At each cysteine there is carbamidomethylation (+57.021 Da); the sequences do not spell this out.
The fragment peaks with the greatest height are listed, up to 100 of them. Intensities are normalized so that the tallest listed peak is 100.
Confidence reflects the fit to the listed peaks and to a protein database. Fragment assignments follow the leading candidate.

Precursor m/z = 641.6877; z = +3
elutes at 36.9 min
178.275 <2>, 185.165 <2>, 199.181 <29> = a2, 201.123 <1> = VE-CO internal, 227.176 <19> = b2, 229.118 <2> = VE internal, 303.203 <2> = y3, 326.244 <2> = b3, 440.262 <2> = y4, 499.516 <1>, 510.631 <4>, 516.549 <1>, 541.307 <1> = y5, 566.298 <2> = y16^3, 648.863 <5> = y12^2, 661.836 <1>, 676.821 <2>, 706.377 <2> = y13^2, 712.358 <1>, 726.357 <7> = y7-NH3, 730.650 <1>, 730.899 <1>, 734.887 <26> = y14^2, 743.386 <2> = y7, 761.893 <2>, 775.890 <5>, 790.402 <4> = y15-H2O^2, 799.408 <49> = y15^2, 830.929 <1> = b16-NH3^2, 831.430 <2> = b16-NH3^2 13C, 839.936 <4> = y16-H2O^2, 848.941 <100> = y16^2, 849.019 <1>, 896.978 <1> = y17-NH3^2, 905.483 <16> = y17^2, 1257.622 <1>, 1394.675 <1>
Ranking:
1. LLVEGDNLRAVMATHGVK [99%]
PTMs: none | Formula: C83H143N25O25S | Precursor error: +0.3 ppm | Share of listed intensity explained: 91% | Observed mass: 1922.041 Da

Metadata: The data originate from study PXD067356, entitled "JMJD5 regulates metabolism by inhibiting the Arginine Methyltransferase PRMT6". The study covers Homo sapiens and Mus musculus. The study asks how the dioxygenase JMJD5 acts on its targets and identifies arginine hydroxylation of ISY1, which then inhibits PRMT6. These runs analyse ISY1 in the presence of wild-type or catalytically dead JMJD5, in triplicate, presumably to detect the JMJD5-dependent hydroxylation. The sample: genotype: JMJD5 wild type. Cleaved with trypsin. Fragmentation was carried out by HCD, with Orbitrap Fusion Lumos as the instrument.